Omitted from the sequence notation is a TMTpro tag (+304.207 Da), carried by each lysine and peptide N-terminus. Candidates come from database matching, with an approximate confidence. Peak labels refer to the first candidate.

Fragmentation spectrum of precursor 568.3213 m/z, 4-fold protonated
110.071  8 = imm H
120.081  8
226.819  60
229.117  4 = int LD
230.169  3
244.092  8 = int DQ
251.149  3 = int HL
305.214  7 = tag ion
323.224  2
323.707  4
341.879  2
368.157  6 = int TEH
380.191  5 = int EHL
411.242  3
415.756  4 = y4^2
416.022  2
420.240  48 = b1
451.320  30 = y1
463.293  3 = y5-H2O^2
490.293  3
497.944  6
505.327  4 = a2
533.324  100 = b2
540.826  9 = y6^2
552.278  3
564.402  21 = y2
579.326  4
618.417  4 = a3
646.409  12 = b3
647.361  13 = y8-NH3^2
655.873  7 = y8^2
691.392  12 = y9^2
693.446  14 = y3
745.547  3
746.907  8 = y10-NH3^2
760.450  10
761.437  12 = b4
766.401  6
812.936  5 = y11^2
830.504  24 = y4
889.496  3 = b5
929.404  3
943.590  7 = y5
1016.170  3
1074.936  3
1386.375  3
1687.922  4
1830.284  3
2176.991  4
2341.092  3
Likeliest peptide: N[Deamidated]LLDQATEHLHELK [very strong]
PTMs: deamidation on N1
Formula: C88[13C]14H166N22[15N]4O31
Calculated monoisotopic mass: 2269.2563 Da
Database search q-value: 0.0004
Source protein: Restriction endonuclease type I HsdR N-terminal domain-containing protein (Bd2673, Q6MJU5)
Residues: 13-26
Residues whose order the peaks leave open: T7-E8

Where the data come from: The digesting enzyme was trypsin. MS used: Orbitrap Fusion Lumos.